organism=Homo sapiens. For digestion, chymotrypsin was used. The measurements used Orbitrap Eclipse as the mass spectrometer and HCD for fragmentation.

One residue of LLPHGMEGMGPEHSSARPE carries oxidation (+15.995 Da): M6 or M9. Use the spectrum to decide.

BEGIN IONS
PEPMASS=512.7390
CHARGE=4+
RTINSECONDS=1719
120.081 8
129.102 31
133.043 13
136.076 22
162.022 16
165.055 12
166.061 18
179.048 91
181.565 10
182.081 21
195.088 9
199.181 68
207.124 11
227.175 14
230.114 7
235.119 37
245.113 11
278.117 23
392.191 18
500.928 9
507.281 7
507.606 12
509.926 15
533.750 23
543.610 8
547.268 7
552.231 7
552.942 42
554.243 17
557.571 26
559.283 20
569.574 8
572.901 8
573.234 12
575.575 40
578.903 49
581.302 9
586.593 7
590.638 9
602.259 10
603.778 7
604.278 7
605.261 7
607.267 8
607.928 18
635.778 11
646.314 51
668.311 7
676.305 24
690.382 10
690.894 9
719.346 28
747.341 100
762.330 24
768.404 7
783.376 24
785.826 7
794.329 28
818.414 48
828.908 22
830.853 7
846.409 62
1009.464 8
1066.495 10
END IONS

M9 fits y_11^2+ at 607.267 and y_12^2+ at 635.778; the alternative, M6, fails to. The site of modification is M9; the peptide is LLPHGMEGM(ox)GPEHSSARPE.

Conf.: almost certain, 98%
Interpreted peaks:
- 199.18: a_2
- 646.31: y_6
- 575.58: y_16^3+
- 794.33: y_15^2+
- 762.33: y_15-CH4SO^2+
- 783.38: y_7
- 533.75: y_10^2+
- 559.28: y_5
- 392.19: y_7^2+
- 607.93: y_17^3+
- 227.18: b_2
- 635.78: y_12^2+
- 245.11: y_2
- 1066.50: y_10
- 1009.46: y_9
- 607.27: y_11^2+
- 604.28: y_12-CH4SO^2+ isotope
- 603.78: y_12-CH4SO^2+